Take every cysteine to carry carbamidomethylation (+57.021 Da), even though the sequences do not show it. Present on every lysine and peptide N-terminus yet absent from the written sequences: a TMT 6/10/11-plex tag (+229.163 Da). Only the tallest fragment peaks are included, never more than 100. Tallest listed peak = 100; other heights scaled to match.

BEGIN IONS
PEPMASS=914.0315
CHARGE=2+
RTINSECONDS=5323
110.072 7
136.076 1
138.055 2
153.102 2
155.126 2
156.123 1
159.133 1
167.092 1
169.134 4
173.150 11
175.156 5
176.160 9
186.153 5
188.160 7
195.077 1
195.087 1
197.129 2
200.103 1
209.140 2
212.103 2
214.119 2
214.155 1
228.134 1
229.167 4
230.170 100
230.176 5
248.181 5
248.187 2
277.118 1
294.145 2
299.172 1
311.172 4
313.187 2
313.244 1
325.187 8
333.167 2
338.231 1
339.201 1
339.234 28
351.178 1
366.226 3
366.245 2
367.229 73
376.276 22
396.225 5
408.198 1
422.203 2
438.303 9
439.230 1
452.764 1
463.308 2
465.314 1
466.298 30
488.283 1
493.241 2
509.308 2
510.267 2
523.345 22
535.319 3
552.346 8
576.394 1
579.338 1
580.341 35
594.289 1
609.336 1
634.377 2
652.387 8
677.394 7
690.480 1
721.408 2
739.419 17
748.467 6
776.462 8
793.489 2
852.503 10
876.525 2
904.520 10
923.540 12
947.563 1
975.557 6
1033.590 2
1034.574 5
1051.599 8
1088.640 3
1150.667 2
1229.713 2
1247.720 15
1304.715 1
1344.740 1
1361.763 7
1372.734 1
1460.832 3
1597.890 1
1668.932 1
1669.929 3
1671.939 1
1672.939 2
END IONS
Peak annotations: imm H at 110.072, internal PV-CO at 169.134, internal PV at 197.129, internal QA at 200.103, internal NP at 212.103, internal VN at 214.119, internal VQ at 228.134, whole tag at 230.170, internal EF at 277.118, internal VQA at 299.172, internal VNP at 311.172, internal QAL at 313.187, internal PVQ at 325.187, a1 at 339.234, b1 at 367.229, y1 at 376.276, internal PVQA at 396.225, a2 at 438.303, internal NPVQ at 439.230, b6^2+ at 452.764, b2 at 466.298, b7^2+ at 488.283, internal PVQAL at 509.308, y2 at 523.345, a3 at 552.346, b9-H2O^2+ at 579.338, b3 at 580.341, y3-H2O at 634.377, y3 at 652.387, b4 at 677.394, y4-H2O at 721.408, y4 at 739.419, a5 at 748.467, b5 at 776.462, y5 at 852.503, a6 at 876.525, b6 at 904.520, y6 at 923.540, a7 at 947.563, b7 at 975.557, y7-H2O at 1033.590, y7-NH3 at 1034.574, y7 at 1051.599, b8 at 1088.640, y8 at 1150.667, y9-H2O at 1229.713, y9 at 1247.720, b10 at 1304.715, y10-NH3 at 1344.740, y10 at 1361.763, y11 at 1460.832
Assignment: HVNPVQALSEFK
Reliability: 0.99
Modifications: only the fixed ones; Molecular formula: C78[13C]8H137N19[15N]2O22; Calculated mass: 1826.0456 Da; Precursor mass error: +1.6 ppm; Explained intensity: 82%; Bond coverage: 11 of 11; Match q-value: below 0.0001; Protein: Catenin alpha-1 (CTNNA1, P35221); Position in protein: 890-901; Taxon: Homo sapiens; Precursor neutral mass: 1826.048 Da

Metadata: Origin (species): Homo sapiens. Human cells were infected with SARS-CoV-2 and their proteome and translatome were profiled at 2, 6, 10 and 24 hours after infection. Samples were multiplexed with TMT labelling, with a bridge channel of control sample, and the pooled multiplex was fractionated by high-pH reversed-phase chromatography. Experimental condition: run type: fraction series; material: cells; fraction: 6. Enzyme used for proteolysis: trypsin. Fragmentation was carried out by HCD, with Q Exactive HF as the instrument.